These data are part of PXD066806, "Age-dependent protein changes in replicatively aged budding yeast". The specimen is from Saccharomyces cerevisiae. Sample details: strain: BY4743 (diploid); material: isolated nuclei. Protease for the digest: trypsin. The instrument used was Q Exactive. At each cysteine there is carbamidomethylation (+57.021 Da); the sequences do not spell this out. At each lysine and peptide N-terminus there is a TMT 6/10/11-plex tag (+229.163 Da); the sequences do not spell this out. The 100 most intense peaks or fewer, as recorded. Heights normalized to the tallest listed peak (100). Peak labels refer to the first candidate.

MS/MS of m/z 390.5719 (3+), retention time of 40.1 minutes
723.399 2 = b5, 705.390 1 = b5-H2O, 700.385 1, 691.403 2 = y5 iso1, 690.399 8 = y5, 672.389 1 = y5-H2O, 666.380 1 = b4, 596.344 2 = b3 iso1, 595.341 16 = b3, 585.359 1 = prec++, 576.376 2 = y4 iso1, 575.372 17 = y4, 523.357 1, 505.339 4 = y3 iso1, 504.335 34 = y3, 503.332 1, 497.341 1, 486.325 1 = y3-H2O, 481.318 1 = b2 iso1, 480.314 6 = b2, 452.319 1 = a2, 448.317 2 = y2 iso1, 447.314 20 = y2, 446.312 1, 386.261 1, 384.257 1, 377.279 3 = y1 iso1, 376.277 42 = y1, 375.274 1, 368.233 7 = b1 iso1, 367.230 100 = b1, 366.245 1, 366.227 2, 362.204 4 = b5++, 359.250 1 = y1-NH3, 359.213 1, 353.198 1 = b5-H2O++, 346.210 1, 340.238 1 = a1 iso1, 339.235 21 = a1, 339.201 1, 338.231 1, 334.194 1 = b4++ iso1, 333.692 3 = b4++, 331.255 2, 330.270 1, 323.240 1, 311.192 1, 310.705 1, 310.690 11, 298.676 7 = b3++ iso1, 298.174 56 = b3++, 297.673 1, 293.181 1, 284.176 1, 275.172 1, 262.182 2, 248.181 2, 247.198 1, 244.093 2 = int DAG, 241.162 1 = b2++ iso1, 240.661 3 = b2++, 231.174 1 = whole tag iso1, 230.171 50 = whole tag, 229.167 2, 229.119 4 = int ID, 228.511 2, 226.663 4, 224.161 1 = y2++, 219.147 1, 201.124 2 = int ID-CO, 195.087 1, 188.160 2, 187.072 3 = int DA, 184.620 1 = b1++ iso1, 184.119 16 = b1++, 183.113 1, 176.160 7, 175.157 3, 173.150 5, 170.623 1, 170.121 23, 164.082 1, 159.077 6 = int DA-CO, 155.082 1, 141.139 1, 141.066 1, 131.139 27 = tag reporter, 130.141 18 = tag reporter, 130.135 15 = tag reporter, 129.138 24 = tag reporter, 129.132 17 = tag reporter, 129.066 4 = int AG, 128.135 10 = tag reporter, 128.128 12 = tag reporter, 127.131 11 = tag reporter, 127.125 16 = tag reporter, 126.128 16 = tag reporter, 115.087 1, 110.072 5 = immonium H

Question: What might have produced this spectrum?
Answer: HIDAGAK - very strong, 99%